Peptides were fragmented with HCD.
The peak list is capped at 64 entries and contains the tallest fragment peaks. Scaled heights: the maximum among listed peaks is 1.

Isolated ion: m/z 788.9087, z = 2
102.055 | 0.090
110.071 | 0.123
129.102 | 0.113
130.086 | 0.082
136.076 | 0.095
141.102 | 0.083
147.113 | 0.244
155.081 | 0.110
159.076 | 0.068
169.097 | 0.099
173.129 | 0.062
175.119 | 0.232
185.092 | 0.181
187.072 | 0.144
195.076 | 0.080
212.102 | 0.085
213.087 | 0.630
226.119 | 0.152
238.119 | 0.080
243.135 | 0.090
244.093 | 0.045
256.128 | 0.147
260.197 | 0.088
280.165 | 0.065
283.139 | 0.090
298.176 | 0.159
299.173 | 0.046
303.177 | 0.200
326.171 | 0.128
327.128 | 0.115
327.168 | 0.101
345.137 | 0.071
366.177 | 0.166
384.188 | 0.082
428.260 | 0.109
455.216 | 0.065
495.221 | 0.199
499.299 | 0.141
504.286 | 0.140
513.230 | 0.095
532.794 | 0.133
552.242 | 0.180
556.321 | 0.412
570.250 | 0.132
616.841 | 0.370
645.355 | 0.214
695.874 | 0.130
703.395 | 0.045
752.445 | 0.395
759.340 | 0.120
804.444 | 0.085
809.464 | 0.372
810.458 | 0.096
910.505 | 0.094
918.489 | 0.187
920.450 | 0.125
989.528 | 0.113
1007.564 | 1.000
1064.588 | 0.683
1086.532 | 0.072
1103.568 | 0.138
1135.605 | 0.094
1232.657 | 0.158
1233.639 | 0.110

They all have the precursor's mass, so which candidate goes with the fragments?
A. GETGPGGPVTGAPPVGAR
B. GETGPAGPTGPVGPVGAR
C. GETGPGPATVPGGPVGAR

B, i.e. GETGPAGPTGPVGPVGAR. In terms of matched b and y ions, the counts are 10 for A, 20 for B and 13 for C.

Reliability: 99%
Annotation:
| m/z | ion |
|---|---|
| 175.119 | y1 |
| 303.177 | y3 |
| 499.299 | y5 |
| 556.321 | y6 |
| 752.445 | y8 |
| 809.464 | y9 |
| 910.505 | y10 |
| 1007.564 | y11 |
| 504.286 | y11++ |
| 1064.588 | y12 |
| 532.794 | y12++ |
| 1135.605 | y13 |
| 1232.657 | y14 |
| 616.841 | y14++ |
| 645.355 | y15++ |
| 695.874 | y16++ |
| 187.072 | b2 |
| 345.137 | b4 |
| 513.230 | b6 |
| 570.250 | b7 |
| 327.128 | b4-H2O |
| 495.221 | b6-H2O |
| 552.242 | b7-H2O |
| 159.076 | a2 |
| 141.102 | PA-CO internal |
| 155.081 | GP internal |
| 169.097 | PA internal |
| 226.119 | GPA internal |
| 238.119 | TGP-H2O internal |
| 256.128 | TGP internal |
| 283.139 | GPAG internal |
| 327.168 | TGPA internal |
| 102.055 | imm(E) |